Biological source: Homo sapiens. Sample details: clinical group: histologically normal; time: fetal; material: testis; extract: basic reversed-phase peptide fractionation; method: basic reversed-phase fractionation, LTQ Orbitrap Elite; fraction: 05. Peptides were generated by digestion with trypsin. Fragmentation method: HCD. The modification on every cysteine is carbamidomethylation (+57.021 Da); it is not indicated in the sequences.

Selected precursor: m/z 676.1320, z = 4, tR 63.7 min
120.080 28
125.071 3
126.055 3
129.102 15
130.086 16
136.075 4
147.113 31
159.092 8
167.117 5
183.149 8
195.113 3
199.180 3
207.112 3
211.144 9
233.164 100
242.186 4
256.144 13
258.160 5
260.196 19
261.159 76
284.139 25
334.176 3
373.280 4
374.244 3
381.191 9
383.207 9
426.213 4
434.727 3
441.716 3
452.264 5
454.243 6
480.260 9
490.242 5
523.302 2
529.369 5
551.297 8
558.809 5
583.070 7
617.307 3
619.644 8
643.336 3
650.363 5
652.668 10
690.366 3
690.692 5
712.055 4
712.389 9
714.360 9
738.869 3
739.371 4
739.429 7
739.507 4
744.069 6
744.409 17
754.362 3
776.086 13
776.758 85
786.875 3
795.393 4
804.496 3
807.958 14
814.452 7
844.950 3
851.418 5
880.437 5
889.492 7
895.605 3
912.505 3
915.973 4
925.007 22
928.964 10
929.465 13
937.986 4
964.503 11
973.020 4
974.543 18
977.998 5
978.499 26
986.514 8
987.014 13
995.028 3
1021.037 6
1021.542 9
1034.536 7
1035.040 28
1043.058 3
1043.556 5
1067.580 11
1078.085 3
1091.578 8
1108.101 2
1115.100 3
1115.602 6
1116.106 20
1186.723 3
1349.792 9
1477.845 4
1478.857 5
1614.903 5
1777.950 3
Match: FLIPPWVAYHQYYQRPIGVLLK, probability 0.99
Molecular formula: C135H197N31O28 | Mass error: +1.6 ppm | Explained intensity: 68% | Backbone bonds with an ion: 17 of 21 | Protein: Cholesterol side-chain cleavage enzyme, mitochondrial (CYP11A1, P05108) | Order not shown by the fragments: F1-L2, Y13-Q14, P16-I17, G18-V19
Assignments:
- 120.080: immonium F
- 129.102: y1-H2O
- 130.086: y1-NH3
- 136.075: immonium Y
- 147.113: y1
- 159.092: immonium W
- 167.117: int(PP-CO)
- 183.149: int(IP-CO)
- 195.113: int(PP)
- 211.144: int(IP)
- 233.164: a2
- 242.186: y2-H2O
- 256.144: int(PW-CO)
- 260.196: y2
- 261.159: b2
- 284.139: int(PW)
- 334.176: int(VAY)
- 373.280: y3
- 374.244: b3
- 381.191: int(PPW)
- 383.207: int(PWV)
- 454.243: int(PWVA)
- 480.260: int(PPWV)
- 529.369: y5
- 551.297: int(PPWVA)
- 617.307: int(PWVAY)
- 712.055: y17+++
- 712.389: y17+++ M+1
- 714.360: int(PPWVAY)
- 739.429: y12++
- 739.507: y7
- 744.409: y18+++
- 754.362: int(PWVAYH)
- 776.758: y19+++
- 807.958: y13++
- 814.452: y20+++
- 889.492: y14++
- 895.605: y8
- 925.007: y15++
- 974.543: y16++
- 1067.580: y17++
- 1116.106: y18++
- 1186.723: y10
- 1349.792: y11
- 1477.845: y12
- 1478.857: y12 M+1
- 1614.903: y13